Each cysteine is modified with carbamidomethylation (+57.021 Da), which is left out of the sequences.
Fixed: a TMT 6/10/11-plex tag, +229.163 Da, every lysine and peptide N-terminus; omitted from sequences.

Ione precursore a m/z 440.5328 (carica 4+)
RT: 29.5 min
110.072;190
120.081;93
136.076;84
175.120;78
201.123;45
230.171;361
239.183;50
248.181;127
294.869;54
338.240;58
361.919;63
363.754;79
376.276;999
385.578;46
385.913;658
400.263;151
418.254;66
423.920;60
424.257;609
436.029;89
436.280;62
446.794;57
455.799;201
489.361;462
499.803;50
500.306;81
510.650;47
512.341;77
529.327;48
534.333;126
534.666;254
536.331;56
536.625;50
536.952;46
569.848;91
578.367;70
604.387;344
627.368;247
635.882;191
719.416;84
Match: RKPSLDDLK, 95%
Modified residues: only the fixed ones; Molecular formula: C70[13C]12H142N17[15N]3O21; Theoretical neutral mass: 1758.0972 Da; Error: +2.8 ppm; Explained intensity: 71%; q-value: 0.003; From protein: Probable E3 ubiquitin-protein ligase HERC4 (Herc4, Q5PQN1); Precursor neutral mass: 1758.102 Da; Residues the ladder does not order: R1-L5
Peak labels: SL internal 201.123, cleaved tag 230.171, b(2)-17^2 363.754, y(1) 376.276, b(6)^3 385.913, b(7)^3 424.257, parent-18^4 436.029, parent-17^4 436.280, b(4)-17^2 455.799, y(2) 489.361, b(5)-17^2 512.341, b(6)-17^2 569.848, b(6)^2 578.367, y(3) 604.387, b(7)-17^2 627.368, b(7)^2 635.882, y(4) 719.416

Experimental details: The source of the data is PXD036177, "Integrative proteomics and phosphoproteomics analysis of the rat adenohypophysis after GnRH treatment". The origin of the sample is Rattus norvegicus. The peptides result from digestion with trypsin. Mass spectrometer Q Exactive HF, fragmentation HCD.